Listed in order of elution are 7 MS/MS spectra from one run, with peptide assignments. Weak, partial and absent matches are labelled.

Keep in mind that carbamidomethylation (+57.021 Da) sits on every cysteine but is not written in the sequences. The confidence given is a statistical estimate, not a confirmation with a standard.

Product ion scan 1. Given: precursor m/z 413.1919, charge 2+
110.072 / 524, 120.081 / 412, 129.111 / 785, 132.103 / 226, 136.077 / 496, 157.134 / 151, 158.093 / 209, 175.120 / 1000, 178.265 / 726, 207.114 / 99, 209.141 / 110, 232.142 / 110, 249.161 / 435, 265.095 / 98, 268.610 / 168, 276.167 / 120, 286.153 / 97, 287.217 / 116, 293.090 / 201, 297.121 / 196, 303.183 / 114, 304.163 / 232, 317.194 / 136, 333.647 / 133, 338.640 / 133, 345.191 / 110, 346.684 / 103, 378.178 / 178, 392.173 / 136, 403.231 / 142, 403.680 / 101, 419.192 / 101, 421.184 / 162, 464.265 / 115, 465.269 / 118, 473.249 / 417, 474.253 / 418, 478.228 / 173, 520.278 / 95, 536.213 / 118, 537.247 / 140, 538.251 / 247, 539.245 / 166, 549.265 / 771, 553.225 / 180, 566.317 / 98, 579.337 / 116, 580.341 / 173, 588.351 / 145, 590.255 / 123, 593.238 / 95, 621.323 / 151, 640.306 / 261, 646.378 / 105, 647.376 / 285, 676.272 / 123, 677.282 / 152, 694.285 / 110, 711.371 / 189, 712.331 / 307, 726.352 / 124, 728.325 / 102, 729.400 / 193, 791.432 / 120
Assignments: y1 132.103; y7 728.325; b4 421.184; b5 536.213; b5++ 268.610; b6 593.238; b6++ 297.121; b7 694.285; b7-H2O 676.272; b7-H2O++ 338.640; immonium H 110.072
ID: PGEHDGTI
Confidence: tentative, 50%
Also possible: n/a

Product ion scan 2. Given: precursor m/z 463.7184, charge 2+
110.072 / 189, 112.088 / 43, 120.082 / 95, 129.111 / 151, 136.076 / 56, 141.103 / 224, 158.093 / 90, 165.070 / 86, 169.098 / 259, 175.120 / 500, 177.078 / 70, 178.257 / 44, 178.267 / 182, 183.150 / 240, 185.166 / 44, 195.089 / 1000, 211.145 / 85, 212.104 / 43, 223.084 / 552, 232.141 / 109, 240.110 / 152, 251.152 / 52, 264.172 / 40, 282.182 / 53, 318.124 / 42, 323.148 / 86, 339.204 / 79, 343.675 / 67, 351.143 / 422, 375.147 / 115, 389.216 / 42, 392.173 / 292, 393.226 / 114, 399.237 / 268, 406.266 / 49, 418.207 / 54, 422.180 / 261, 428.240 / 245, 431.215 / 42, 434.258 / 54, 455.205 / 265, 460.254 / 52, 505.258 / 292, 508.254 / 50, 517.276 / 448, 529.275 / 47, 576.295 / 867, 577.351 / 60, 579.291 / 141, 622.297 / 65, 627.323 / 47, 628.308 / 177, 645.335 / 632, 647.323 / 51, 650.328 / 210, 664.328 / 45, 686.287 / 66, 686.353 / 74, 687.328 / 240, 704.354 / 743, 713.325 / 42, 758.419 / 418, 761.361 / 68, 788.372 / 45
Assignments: y1 175.120; y3 393.226; y4 508.254; y5 579.291; y6 650.328; y1-NH3 158.093; y7-NH3 761.361; b2-CH4SO 212.104; precursor-CH4SO++ 431.215; immonium R-NH3 112.088; immonium F 120.082
ID: M[+15.9949]QAADAFR isolated at M+1
Confidence: good, 85%
Also possible: n/a

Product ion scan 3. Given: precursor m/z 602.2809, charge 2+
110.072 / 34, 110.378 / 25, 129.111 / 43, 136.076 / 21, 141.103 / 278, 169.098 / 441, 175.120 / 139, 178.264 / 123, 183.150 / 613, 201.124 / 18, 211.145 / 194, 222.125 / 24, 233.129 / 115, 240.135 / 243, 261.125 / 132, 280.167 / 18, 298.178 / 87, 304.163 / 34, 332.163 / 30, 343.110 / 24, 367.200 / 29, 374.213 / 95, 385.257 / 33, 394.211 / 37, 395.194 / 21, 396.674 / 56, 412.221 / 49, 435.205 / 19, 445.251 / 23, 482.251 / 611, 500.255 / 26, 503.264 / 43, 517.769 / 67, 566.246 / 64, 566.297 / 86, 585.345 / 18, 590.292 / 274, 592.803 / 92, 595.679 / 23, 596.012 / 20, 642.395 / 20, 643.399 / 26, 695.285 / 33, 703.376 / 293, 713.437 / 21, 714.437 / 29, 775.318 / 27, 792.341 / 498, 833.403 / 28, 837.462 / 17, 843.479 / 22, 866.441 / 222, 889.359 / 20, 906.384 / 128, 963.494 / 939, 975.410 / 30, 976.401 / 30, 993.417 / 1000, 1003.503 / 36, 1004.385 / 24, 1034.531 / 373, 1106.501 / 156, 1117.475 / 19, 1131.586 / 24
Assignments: y1 175.120; y2 304.163; y3 435.205; y4 566.246; y5 695.285; y6 792.341; y6++ 396.674; y7 906.384; y8 993.417; y9 1106.501; b2 211.145; b3 298.178; b4 412.221; y6-NH3 775.318; y7-NH3 889.359; y8-H2O 975.410; b3-H2O 280.167; b4-H2O 394.211; b4-NH3 395.194; a2 183.150
ID: PISNPEMMER
Confidence: firm, 99%
Also possible: n/a

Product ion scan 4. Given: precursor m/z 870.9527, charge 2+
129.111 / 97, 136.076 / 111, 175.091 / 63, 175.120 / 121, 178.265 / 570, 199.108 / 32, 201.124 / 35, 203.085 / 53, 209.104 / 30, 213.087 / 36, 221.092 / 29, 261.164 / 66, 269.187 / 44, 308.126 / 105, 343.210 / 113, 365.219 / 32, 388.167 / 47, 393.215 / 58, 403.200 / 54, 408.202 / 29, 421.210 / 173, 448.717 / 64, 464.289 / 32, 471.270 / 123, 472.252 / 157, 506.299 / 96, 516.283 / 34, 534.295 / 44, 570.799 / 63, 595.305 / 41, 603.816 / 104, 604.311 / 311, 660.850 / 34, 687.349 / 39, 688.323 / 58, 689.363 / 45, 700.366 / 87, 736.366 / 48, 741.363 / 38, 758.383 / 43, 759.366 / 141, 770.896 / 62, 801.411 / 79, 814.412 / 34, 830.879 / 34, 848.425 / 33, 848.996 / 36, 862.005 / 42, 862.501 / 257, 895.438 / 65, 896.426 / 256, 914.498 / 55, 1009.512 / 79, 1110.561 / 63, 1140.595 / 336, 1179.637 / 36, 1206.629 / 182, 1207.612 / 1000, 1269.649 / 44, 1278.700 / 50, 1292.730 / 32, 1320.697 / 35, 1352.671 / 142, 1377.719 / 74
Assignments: y1 175.120; y3 343.210; y4 472.252; y6 688.323; y7 759.366; y8 896.426; y8++ 448.717; y9 1009.512; y10 1110.561; y11 1207.612; y11++ 604.311; y12 1320.697; y12++ 660.850; y13 1377.719; y13++ 689.363; y14++ 770.896; y15++ 814.412; b2 201.124; b4 421.210; b5 534.295; b12 1269.649; y7-H2O 741.363; y11-H2O++ 595.305; b4-H2O 403.200; b5-H2O 516.283; a4 393.215; a5 506.299; internal PT 199.108; internal HA 209.104; internal YG 221.092; internal SYG 308.126; immonium Y 136.076
ID: LSYGLPTIHATDQ[+0.9840]PAR
Confidence: firm, 98%
Also possible: n/a

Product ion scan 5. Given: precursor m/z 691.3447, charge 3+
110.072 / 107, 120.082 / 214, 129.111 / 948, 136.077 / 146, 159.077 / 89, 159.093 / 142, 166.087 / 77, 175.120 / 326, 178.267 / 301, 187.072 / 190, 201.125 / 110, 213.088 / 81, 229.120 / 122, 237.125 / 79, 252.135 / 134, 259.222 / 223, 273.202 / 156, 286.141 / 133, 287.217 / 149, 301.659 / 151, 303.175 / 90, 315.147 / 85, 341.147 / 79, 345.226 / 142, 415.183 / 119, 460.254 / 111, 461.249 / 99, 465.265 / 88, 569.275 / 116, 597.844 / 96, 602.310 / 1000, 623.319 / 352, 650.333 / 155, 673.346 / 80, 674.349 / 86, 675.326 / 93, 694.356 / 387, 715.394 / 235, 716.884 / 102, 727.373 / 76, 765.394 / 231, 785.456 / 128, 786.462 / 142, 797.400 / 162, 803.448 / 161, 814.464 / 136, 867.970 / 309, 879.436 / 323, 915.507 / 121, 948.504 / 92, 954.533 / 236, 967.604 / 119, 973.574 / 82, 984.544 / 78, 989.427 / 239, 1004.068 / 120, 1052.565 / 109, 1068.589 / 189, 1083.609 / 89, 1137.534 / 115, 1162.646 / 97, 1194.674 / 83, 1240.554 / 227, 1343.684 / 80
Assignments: y1 175.120; y2 303.175; y5 602.310; y5++ 301.659; y6 715.394; y7 814.464; y8 915.507; y10 1083.609; b2 187.072; b9 989.427; b12-H2O 1240.554; a2 159.077; internal N[+0.9840]GEL 415.183
ID: AN[+0.9840]GELLTCEPATVLPMAQR
Confidence: good, 85%
Also possible: n/a

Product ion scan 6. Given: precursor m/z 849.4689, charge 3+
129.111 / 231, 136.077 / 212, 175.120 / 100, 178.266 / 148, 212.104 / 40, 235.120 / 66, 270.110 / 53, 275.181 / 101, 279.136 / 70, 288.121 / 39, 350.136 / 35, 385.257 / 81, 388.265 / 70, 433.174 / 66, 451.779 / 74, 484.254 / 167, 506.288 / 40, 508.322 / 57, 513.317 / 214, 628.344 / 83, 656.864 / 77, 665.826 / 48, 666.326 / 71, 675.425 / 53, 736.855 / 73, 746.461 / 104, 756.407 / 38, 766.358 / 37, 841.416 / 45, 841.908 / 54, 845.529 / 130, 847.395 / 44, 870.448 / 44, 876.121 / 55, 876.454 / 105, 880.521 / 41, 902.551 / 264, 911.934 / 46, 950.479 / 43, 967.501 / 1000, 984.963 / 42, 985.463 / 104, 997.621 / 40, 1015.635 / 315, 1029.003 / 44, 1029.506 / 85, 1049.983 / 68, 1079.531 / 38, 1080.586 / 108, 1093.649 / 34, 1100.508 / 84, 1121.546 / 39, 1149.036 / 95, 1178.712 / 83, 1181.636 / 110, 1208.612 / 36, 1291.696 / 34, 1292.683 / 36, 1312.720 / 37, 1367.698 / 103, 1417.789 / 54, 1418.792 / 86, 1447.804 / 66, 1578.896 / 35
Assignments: y1 175.120; y3 385.257; y5 513.317; y6 628.344; y7 756.407; y8 870.448; y9 967.501; y9++ 484.254; y10 1080.586; y11 1181.636; y13 1367.698; b2 235.120; b6 675.425; b7 746.461; b8 845.529; b9 902.551; b9++ 451.779; b10 1015.635; b10++ 508.322; b15 1578.896; y9-NH3 950.479; b10-H2O 997.621; b14-H2O 1447.804; internal PN 212.104; internal GET-H2O 270.110; internal GET 288.121; internal YGE 350.136; immonium Y 136.077
ID: HPLTLLAVGLYGETLPNQN[+0.9840]GAPIR isolated at M+1
Confidence: good, 90%
Also possible: n/a

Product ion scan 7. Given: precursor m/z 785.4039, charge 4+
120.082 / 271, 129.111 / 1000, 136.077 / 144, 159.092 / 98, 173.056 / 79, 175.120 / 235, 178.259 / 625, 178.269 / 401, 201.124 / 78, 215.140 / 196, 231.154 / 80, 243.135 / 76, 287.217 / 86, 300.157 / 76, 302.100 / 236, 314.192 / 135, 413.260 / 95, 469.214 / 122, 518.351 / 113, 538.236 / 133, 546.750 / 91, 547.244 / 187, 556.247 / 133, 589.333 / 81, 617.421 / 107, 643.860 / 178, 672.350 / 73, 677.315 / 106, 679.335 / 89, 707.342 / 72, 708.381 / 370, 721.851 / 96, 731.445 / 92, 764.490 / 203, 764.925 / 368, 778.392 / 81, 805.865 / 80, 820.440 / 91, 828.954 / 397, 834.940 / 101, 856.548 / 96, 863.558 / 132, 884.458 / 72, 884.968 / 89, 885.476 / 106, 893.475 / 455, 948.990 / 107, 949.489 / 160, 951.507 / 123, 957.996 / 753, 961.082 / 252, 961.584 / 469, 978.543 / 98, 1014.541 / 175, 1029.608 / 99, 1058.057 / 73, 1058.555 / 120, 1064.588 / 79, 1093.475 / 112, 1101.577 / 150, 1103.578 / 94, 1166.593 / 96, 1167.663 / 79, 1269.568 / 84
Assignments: y1 175.120; y5 589.333; y11++ 643.860; y12++ 708.381; y13++ 764.925; y14++ 828.954; y15++ 893.475; y16++ 957.996; y17++ 1014.541; y18++ 1058.057; y19++ 1101.577; b2 173.056; b8++ 469.214; b10++ 556.247; b12++ 677.315; b14++ 805.865; y14-NH3++ 820.440; y15-NH3++ 884.968; y16-H2O++ 948.990; y16-NH3++ 949.489; b10-H2O 1093.475; b10-H2O++ 547.244; internal SI 201.124; internal LT 215.140; internal LE 243.135; immonium F 120.082; y15-NH3++ M+1 885.476; y18++ M+1 1058.555
ID: N[+0.9840]GTFHHLESSIEEQLEALRDELAELTR
Confidence: good, 90%
Also possible: n/a

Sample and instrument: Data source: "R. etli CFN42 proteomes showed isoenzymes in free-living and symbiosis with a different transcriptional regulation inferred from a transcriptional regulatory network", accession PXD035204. Species sampled: Rhizobium etli CFN 42. The sample: strain: CFN42; material: bacteroids from root nodules; setting: symbiosis with Phaseolus vulgaris; time: 18 days post-inoculation. Protein digestion was performed with trypsin. The measurements used LTQ as the mass spectrometer and HCD for fragmentation.